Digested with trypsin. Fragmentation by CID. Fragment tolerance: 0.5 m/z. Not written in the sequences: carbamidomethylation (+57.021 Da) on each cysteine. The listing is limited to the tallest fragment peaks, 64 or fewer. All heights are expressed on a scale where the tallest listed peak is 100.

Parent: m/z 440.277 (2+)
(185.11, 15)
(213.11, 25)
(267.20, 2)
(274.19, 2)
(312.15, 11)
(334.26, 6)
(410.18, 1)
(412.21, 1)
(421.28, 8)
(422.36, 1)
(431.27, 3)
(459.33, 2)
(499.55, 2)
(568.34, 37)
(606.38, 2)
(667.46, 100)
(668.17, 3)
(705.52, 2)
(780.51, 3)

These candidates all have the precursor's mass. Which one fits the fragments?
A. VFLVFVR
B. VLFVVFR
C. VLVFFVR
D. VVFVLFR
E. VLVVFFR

VLVFFVR, candidate C. Count of matched b and y ions: 6 for A, 7 for B, 11 for C, 3 for D and 7 for E.

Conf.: 0.99
Labelled peaks: a2 at 185.11 | b2 at 213.11 | y2 at 274.19 | b3 at 312.15 | y5++ at 334.26 | y3 at 421.28 | y3 iso1 at 422.36 | b4 at 459.33 | y4 at 568.34 | b5 at 606.38 | y5 at 667.46 | b6 at 705.52 | y6 at 780.51